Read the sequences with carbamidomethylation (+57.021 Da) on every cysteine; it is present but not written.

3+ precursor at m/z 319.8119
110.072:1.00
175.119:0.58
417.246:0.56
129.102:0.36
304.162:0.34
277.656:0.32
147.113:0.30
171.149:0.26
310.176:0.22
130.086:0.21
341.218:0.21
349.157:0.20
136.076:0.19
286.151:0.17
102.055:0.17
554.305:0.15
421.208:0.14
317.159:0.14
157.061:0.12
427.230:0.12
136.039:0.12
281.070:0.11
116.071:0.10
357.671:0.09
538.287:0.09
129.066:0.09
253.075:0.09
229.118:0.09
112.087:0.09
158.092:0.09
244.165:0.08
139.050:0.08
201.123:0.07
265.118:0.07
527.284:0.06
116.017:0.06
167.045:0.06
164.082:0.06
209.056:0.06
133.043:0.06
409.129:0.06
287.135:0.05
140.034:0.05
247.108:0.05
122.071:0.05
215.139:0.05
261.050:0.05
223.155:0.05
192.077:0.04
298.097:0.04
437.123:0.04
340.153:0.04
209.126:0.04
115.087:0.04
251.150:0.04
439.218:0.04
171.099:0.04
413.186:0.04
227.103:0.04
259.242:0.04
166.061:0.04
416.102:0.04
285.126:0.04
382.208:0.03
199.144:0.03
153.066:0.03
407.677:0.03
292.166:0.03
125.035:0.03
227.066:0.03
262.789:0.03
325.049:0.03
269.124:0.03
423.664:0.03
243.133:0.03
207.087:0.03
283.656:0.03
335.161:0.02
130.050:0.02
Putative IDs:
1. NECHLER, near certain, 98%
Mods: only the fixed ones | Molecular formula: C37H60N14O14S | Precursor mass error: +0.5 ppm | Explained intensity: 47% | Bond coverage: 5 of 6 | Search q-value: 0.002 | Residues the ladder does not order: N1-E2
Ions assigned: {"175.119": "y1 +R", "304.162": "y2 +E", "417.246": "y3 +L", "209.126": "y3^2", "554.305": "y4 +H", "277.656": "y4^2", "357.671": "y5^2 +C", "158.092": "y1-17", "286.151": "y2-18", "287.135": "y2-17", "349.157": "y5-17^2", "413.186": "y6-18^2", "227.066": "b2-17", "215.139": "internal LE-28", "223.155": "internal HL-28", "243.133": "internal LE", "251.150": "internal HL", "298.097": "internal CH", "102.055": "E immonium", "110.072": "H immonium", "112.087": "R-17 immonium", "133.043": "C(cam) immonium"}

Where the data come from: Biological source: Rattus norvegicus. Proteins were proteolysed with trypsin.